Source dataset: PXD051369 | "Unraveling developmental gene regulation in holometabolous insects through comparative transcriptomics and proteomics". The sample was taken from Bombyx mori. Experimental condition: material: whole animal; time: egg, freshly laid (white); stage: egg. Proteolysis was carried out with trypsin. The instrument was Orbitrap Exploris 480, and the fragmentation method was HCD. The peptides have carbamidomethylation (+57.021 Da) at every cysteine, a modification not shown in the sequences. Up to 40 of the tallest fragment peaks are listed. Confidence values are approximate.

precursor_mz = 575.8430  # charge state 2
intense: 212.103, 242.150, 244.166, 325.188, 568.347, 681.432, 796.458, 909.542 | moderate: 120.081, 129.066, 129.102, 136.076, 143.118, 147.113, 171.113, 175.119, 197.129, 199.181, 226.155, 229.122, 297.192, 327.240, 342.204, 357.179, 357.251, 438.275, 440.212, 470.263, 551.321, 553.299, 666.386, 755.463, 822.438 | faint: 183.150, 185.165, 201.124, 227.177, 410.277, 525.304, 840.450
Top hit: AGLLDLPNLPK (confidence 0.99)
PTMs: none
Molecular formula: C53H91N13O15
Theoretical neutral mass: 1149.6758 Da
Mass error: -3.7 ppm
Share of listed intensity explained: 76%
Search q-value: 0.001
Observed mass: 1149.671 Da
Cleavage: one end was not made by the enzyme
Marked peaks: 147.113 -> y1, 244.166 -> y2, 357.251 -> y3, 568.347 -> y5, 681.432 -> y6, 796.458 -> y7, 909.542 -> y8, 129.066 -> b2, 242.150 -> b3, 470.263 -> b5, 129.102 -> y1-H2O, 226.155 -> y2-H2O, 551.321 -> y5-NH3, 143.118 -> int GL-CO, 171.113 -> int GL, 199.181 -> int LL-CO, 212.103 -> int PN, 227.177 -> int LL, 325.188 -> int LPN, 342.204 -> int LLD, 438.275 -> int LPNL, 440.212 -> int DLPN